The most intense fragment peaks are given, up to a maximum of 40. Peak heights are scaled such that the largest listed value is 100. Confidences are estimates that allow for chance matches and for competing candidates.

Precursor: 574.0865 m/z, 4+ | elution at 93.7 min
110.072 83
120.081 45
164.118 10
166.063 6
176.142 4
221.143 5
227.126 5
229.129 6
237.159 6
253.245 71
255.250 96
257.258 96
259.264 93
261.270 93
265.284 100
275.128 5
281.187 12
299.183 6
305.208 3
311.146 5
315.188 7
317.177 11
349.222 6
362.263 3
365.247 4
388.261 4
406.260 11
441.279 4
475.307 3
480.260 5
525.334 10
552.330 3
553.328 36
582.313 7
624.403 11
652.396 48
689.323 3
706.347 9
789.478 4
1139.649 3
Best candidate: [+304.2071]-TFVHVVPAK[+304.2071]PEGTFR
Certainty: 90%
Molecular formula: C95[13C]14H171N23[15N]4O26; Theoretical neutral mass: 2292.3240 Da; Precursor error: -3.1 ppm; Explained intensity: 27%; Backbone bonds with an ion: 4 of 14; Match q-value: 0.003; Residues the ladder does not order: H4-K9, P10-R15
Peak identities:
110.072: immonium H
120.081: immonium F
406.260: b1
525.334: a2
553.328: b2
624.403: a3
652.396: b3
689.323: y6-NH3
706.347: y6

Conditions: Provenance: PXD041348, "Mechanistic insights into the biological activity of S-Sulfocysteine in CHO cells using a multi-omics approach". The origin of the sample is Cricetulus griseus. Sample conditions: run type: fraction series; strain: CHO-K1 GS; material: cells; extract: tryptic peptides, high pH reversed-phase fraction; fraction: fraction 4. The protein sample was treated with trypsin for digestion. The experiment used timsTOF Pro as its mass spectrometer.